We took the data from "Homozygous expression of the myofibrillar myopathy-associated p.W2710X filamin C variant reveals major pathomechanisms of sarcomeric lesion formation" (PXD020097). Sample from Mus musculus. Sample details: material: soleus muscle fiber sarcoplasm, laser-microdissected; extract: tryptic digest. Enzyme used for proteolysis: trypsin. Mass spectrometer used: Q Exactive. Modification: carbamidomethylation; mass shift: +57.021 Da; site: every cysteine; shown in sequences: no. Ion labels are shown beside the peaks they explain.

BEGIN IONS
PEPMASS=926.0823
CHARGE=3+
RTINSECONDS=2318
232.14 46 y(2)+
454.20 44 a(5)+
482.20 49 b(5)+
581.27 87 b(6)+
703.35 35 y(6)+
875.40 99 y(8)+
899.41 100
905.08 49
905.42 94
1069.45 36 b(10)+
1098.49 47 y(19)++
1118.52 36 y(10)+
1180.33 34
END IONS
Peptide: ASGEHVTEEEIESLM[Oxidation]KDGDKNNDGR (strong)
Elemental formula: C110H178N34O48S; Calculated mass: 2775.2253 Da; Cleavages seen: 7 of 24; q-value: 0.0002; Stretches of unproven order: A1-H5, T7-E10, I11-M15, K16-D17, G18-D19, K20-D23, G24-R25